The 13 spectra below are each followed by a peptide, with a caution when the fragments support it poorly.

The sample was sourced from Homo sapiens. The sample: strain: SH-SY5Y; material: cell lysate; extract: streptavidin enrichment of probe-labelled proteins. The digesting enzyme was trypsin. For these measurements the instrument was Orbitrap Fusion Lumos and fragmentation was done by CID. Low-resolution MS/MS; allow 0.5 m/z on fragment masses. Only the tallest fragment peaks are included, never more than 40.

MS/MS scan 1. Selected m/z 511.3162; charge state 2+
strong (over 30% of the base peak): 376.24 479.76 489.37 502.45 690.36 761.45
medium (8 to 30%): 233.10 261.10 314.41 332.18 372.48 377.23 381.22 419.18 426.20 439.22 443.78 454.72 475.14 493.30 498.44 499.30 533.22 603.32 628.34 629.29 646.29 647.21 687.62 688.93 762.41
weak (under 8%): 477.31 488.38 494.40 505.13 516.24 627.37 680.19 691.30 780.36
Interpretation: IFASNLK[+229.1629]
Assignment confidence: 99%
Calculated mass: 1020.6171 Da | Cleavages seen: 6 of 6 | Protein match: Bystin (BYSL, Q13895) | Protein positions: 236-242
Fragment matches: 233.10 (a(2)); 261.10 (b(2)); 332.18 (b(3)); 376.24 (y(1)); 377.23 (y(1)+i); 381.22 (y(5)^2); 419.18 (b(4)); 454.72 (y(6)^2); 489.37 (y(2)); 502.45 (prec-H2O^2); 516.24 (b(5)-NH3); 533.22 (b(5)); 603.32 (y(3)); 628.34 (b(6)-H2O); 629.29 (b(6)-NH3); 646.29 (b(6)); 647.21 (b(6)+i); 690.36 (y(4)); 691.30 (y(4)+i); 761.45 (y(5)); 762.41 (y(5)+i)

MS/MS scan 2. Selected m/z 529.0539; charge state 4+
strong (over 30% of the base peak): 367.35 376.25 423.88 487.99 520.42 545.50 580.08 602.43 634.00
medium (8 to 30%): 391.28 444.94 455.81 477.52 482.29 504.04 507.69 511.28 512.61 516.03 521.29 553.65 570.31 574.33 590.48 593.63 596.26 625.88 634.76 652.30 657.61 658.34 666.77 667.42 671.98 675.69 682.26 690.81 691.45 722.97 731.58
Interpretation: K[+229.1629]YMEENDQLK[+229.1629]K[+229.1629]
Assignment confidence: 90%
Close rivals: [+229.1629]-KYMEENDQLK[+229.1629]K[+229.1629], 10%
Calculated mass: 2112.1858 Da | Cleavages seen: 8 of 10 | Protein match: B-cell receptor-associated protein 31 (BCAP31, P51572) | Protein positions: 149-159
Fragment matches for the leading candidate: 367.35 (y(2)^2); 376.25 (y(1)); 391.28 (b(4)^2); 423.88 (y(3)^2); 455.81 (b(5)^2); 487.99 (y(4)^2 or y(8)^3); 545.50 (y(5)^2); 570.31 (b(7)^2); 602.43 (y(6)^2); 652.30 (b(3)); 690.81 (b(9)^2); 731.58 (y(8)^2)

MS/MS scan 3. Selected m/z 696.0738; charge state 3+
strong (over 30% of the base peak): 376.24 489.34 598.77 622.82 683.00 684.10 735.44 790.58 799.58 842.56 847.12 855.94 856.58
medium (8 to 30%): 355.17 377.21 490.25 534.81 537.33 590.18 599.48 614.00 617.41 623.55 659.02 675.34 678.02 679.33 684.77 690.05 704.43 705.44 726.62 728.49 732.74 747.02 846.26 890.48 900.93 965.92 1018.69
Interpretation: K[+229.1629]GISLNPEQWSQLK[+229.1629]
Assignment confidence: 85%
Close rivals: [+229.1629]-KGISLNPEQWSQLK[+229.1629], 10%
Calculated mass: 2085.1988 Da | Cleavages seen: 8 of 13 | Protein match: Activated RNA polymerase II transcriptional coactivator p15 (SUB1, P53999) | Protein positions: 101-114
Fragment matches for the leading candidate: 376.24 (y(1)); 377.21 (y(1)+i); 489.34 (y(2)); 490.25 (y(2)+i); 534.81 (b(8)^2); 598.77 (b(9)^2); 614.00 (y(8)-H2O^2); 617.41 (y(3)); 622.82 (y(8)^2); 683.00 (b(10)-H2O^2); 690.05 (prec-H2O^3); 704.43 (y(4)); 705.44 (y(4)+i); 726.62 (b(11)-H2O^2); 728.49 (b(5)); 735.44 (b(11)^2); 790.58 (b(12)-H2O^2); 799.58 (b(12)^2); 842.56 (b(6)); 847.12 (b(13)-H2O^2); 855.94 (b(13)^2); 890.48 (y(5)); 1018.69 (y(6))

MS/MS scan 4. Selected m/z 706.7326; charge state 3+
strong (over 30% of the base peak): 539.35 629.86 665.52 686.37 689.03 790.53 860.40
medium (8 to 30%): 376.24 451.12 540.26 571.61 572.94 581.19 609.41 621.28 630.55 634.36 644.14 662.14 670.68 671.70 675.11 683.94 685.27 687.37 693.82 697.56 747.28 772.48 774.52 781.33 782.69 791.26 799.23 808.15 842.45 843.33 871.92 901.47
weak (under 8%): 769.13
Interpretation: IFTLNLSAPFISQFYK[+229.1629]
Assignment confidence: 90%
Calculated mass: 2117.1764 Da | Cleavages seen: 6 of 15 | Protein match: Adenosine kinase (ADK, P55263) | Protein positions: 209-224
Fragment matches: 376.24 (y(1)); 539.35 (y(2)); 540.26 (y(2)+i); 609.41 (b(11)^2); 629.86 (y(8)^2); 665.52 (y(9)^2); 685.27 (b(6)-NH3); 686.37 (y(3)); 772.48 (b(7)-NH3); 790.53 (b(14)^2); 860.40 (b(8)); 871.92 (b(15)^2); 901.47 (y(5))

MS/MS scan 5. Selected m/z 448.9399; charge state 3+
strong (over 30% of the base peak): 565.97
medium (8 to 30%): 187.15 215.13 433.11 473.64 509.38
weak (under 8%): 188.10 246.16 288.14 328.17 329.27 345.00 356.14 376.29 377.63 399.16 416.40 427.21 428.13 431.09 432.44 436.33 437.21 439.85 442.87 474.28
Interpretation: TLLADK[+229.1629]GEIR
Assignment confidence: 99%
Calculated mass: 1343.7976 Da | Cleavages seen: 5 of 9
Fragment matches: 187.15 (a(2)); 215.13 (b(2)); 328.17 (b(3)); 416.40 (y(5)^2); 436.33 (b(6)^2); 442.87 (prec-H2O^3); 473.64 (y(6)^2); 509.38 (y(7)^2); 565.97 (y(8)^2)

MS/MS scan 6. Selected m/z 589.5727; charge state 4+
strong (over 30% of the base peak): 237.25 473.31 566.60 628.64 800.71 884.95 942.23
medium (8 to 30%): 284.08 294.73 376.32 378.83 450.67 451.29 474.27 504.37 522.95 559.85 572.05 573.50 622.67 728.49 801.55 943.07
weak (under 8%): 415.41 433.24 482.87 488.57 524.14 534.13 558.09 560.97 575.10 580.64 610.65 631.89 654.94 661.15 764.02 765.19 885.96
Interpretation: K[+229.1629]TQELAFATHQDPADPK[+229.1629]
Assignment confidence: 90%
Close rivals: [+229.1629]-KTQELAFATHQDPADPK[+229.1629], 5%
Calculated mass: 2354.2636 Da | Cleavages seen: 7 of 16 | Protein match: Dedicator of cytokinesis protein 7 (DOCK7, Q96N67) | Protein positions: 2003-2019
Fragment matches for the leading candidate: 237.25 (y(2)^2); 376.32 (y(1)); 378.83 (y(5)^2); 415.41 (b(5)^2); 450.67 (b(6)^2); 473.31 (y(2)); 474.27 (y(2)+i); 559.85 (b(8)^2 or y(8)-H2O^2); 566.60 (b(13)^3); 628.64 (b(15)^3); 654.94 (y(10)^2); 728.49 (y(11)^2); 764.02 (y(12)^2); 800.71 (b(12)^2); 884.95 (y(14)^2 or b(14)^2); 942.23 (b(15)^2)

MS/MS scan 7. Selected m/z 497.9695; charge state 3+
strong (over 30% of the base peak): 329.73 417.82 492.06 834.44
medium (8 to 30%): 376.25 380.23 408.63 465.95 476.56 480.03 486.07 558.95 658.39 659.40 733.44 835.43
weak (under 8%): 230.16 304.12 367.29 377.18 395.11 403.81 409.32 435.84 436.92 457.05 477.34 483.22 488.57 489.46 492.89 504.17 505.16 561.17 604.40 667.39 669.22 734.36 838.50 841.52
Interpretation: K[+229.1629]FVETPGQK[+229.1629]
Assignment confidence: 85%
Close rivals: [+229.1629]-KFVETPGQK[+229.1629], 10%
Calculated mass: 1490.8863 Da | Cleavages seen: 5 of 8 | Protein match: Lupus La protein (SSB, P05455) | Protein positions: 166-174
Fragment matches for the leading candidate: 329.73 (y(4)^2); 367.29 (b(4)^2); 376.25 (y(1)); 377.18 (y(1)+i); 380.23 (y(5)^2); 408.63 (b(5)-H2O^2); 417.82 (b(5)^2); 492.06 (prec-H2O^3); 504.17 (y(2)); 558.95 (b(8)^2 or y(8)-H2O^2); 604.40 (b(3)); 658.39 (y(4)); 659.40 (y(4)+i); 733.44 (b(4)); 734.36 (b(4)+i); 834.44 (b(5)); 835.43 (b(5)+i)

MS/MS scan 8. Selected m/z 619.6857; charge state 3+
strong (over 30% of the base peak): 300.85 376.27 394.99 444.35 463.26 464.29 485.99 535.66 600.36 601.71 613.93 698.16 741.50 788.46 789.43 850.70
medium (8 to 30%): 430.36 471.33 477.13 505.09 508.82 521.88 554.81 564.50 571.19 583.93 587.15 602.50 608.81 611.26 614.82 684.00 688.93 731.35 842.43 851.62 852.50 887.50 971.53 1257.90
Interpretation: K[+229.1629]LEGGQQVGMHSK[+229.1629]
Assignment confidence: 80%
Close rivals: [+229.1629]-KLEGGQQVGMHSK[+229.1629], 15%
Protein match: Serine/threonine-protein kinase Nek9 (NEK9, Q8TD19) | Protein positions: 933-945
Fragment matches for the leading candidate: 300.85 (b(3)^2 or y(3)^2); 376.27 (y(1)); 444.35 (y(6)^2); 463.26 (y(2)); 464.29 (y(2)+i); 471.33 (b(2)); 485.99 (b(7)^2); 535.66 (b(8)^2); 554.81 (b(9)-H2O^2); 600.36 (y(3) or b(3)); 613.93 (prec-H2O^3); 688.93 (b(11)-H2O^2); 698.16 (b(11)^2); 731.35 (y(4)); 741.50 (b(12)^2); 788.46 (y(5)); 842.43 (b(6)); 887.50 (y(6))

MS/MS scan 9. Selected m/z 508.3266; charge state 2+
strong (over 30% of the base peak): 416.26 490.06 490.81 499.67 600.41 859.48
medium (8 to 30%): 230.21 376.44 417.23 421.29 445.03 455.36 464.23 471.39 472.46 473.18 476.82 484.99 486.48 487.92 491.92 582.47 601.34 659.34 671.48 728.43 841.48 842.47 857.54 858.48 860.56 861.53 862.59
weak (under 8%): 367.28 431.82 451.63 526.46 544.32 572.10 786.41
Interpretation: K[+229.1629]LEAGIR
Assignment confidence: 55%
Fragment matches: 416.26 (y(4)); 417.23 (y(4)+i); 421.29 (b(6)^2); 471.39 (b(2)); 472.46 (b(2)+i); 499.67 (prec-H2O^2); 582.47 (b(3)-H2O); 600.41 (b(3)); 601.34 (b(3)+i); 671.48 (b(4)); 728.43 (b(5)); 841.48 (b(6)); 842.47 (b(6)+i)

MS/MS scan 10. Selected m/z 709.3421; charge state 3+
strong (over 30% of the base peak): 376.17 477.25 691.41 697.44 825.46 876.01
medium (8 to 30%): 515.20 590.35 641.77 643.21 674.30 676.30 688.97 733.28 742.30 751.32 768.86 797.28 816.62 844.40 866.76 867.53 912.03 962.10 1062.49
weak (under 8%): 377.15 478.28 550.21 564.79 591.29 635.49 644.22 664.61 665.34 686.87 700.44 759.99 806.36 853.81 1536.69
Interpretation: NATDLQNSSMSEEELTK[+229.1629]
Assignment confidence: 90%
Calculated mass: 2125.0048 Da | Cleavages seen: 7 of 16 | Protein match: Peroxisomal biogenesis factor 19 (PEX19, P40855) | Protein positions: 139-155
Fragment matches: 376.17 (y(1)); 377.15 (y(1)+i); 477.25 (y(2)); 478.28 (y(2)+i); 515.20 (b(5)); 590.35 (y(3)); 591.29 (y(3)+i); 641.77 (y(9)^2); 643.21 (b(6)); 644.22 (b(6)+i); 676.30 (y(10)-H2O^2); 733.28 (y(11)-H2O^2); 742.30 (y(11)^2); 759.99 (b(14)-H2O^2); 768.86 (b(14)^2); 797.28 (y(12)-H2O^2); 806.36 (y(12)^2); 825.46 (b(15)^2); 844.40 (b(8)); 853.81 (y(13)-H2O^2); 866.76 (b(16)-H2O^2); 876.01 (b(16)^2); 962.10 (y(15)-H2O^2); 1062.49 (b(10)); 1536.69 (b(14))

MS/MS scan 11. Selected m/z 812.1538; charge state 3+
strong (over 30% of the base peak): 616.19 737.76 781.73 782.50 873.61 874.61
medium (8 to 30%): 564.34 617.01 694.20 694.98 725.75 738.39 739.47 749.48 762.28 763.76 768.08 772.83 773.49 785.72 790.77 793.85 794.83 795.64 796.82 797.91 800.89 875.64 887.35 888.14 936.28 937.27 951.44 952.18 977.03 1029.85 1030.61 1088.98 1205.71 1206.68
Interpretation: IFSSVQWLSGVK[+229.1629]PVLSTK[+229.1629]
Assignment confidence: 99%
Calculated mass: 2433.4401 Da | Cleavages seen: 8 of 17 | Protein match: (E3-independent) E2 ubiquitin-conjugating enzyme (UBE2O, Q9C0C9) | Protein positions: 272-289
Fragment matches: 564.34 (y(3)); 616.19 (y(7)^2); 694.20 (y(9)^2); 725.75 (y(16)^3); 737.76 (y(10)^2); 781.73 (b(12)^2); 873.61 (y(6)); 887.35 (y(12)^2); 936.28 (b(15)^2); 951.44 (y(13)^2)

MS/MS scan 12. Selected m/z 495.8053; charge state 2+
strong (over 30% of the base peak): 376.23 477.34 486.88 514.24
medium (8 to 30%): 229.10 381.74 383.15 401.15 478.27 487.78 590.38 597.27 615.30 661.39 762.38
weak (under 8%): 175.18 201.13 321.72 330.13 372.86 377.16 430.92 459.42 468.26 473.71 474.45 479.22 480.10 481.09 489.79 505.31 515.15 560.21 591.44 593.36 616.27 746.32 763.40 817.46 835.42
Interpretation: VETAITK[+229.1629]
Assignment confidence: 98%
Calculated mass: 989.5960 Da | Cleavages seen: 5 of 6 | Protein match: WD repeat-containing protein 43 (WDR43, Q15061) | Protein positions: 385-391
Fragment matches: 201.13 (a(2)); 229.10 (b(2)); 330.13 (b(3)); 376.23 (y(1)); 377.16 (y(1)+i); 381.74 (y(5)^2); 383.15 (b(4)-H2O); 401.15 (b(4)); 477.34 (y(2)); 478.27 (y(2)+i); 486.88 (prec-H2O^2); 514.24 (b(5)); 515.15 (b(5)+i); 590.38 (y(3)); 591.44 (y(3)+i); 597.27 (b(6)-H2O); 615.30 (b(6)); 616.27 (b(6)+i); 661.39 (y(4)); 762.38 (y(5)); 763.40 (y(5)+i)

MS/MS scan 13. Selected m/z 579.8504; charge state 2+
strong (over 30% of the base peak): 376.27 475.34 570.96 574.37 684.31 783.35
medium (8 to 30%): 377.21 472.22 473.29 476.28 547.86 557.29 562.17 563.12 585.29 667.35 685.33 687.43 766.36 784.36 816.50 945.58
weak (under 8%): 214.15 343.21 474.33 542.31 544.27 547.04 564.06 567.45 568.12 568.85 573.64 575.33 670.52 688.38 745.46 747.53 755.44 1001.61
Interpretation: NVEEIVVK[+229.1629]
Assignment confidence: 99%
Calculated mass: 1157.6859 Da | Cleavages seen: 6 of 7
Fragment matches: 214.15 (b(2)); 343.21 (b(3)); 376.27 (y(1)); 377.21 (y(1)+i); 472.22 (b(4)); 475.34 (y(2)); 476.28 (y(2)+i); 557.29 (a(5) or y(3)-NH3); 568.12 (b(5)-NH3); 570.96 (prec-H2O^2); 574.37 (y(3)); 575.33 (y(3)+i); 585.29 (b(5)); 667.35 (b(6)-NH3); 670.52 (y(4)-NH3); 684.31 (b(6)); 685.33 (b(6)+i); 687.43 (y(4)); 688.38 (y(4)+i); 755.44 (a(7)); 766.36 (b(7)-NH3); 783.35 (b(7)); 784.36 (b(7)+i); 816.50 (y(5)); 945.58 (y(6))